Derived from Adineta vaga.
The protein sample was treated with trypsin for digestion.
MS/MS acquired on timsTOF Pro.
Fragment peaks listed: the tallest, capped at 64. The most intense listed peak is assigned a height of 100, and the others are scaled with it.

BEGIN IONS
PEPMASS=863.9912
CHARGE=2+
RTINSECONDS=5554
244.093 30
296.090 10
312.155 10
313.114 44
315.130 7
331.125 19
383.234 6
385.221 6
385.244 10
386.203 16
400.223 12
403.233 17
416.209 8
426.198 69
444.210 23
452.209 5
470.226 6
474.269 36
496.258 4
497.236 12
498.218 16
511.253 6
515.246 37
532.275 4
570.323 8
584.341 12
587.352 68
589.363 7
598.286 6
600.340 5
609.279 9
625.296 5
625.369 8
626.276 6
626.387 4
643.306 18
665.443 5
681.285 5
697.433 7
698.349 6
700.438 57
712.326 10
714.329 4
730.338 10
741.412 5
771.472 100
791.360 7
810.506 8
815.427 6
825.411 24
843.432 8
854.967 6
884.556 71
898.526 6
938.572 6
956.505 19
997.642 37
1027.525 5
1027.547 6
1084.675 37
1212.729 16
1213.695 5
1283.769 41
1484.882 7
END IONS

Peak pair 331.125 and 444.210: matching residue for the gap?
Peak-to-peak difference 113.085; matches leucine or isoleucine (L/I), residue mass 113.084.

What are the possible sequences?
NESIAQSLIAILAQQK, confident, 99%

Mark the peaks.
| m/z | ion |
|---|---|
| 244.093 | b2+ |
| 313.114 | b3-H2O+ |
| 331.125 | b3+ |
| 385.221 | y3-H2O+ |
| 385.244 | int. SLIA |
| 386.203 | y3-NH3+ |
| 400.223 | int. SIAQ |
| 403.233 | y3+ |
| 426.198 | b4-H2O+ |
| 444.210 | b4+ |
| 474.269 | y4+ |
| 497.236 | b5-H2O+ |
| 498.218 | b5-NH3+ |
| 515.246 | b5+ |
| 570.323 | y5-NH3+ |
| 587.352 | y5+ |
| 625.296 | b6-H2O+ |
| 626.276 | b6-NH3+ |
| 643.306 | b6+ |
| 700.438 | y6+ |
| 712.326 | b7-H2O+ |
| 730.338 | b7+ |
| 771.472 | y7+ |
| 825.411 | b8-H2O+ |
| 884.556 | y8+ |
| 956.505 | b9+ |
| 997.642 | y9+ |
| 1027.547 | b10+ |
| 1084.675 | y10+ |
| 1212.729 | y11+ |
| 1283.769 | y12+ |

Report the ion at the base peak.
For m/z 771.472, the assignment is y7+: the last 7 residues (AILAQQK), charge 1+.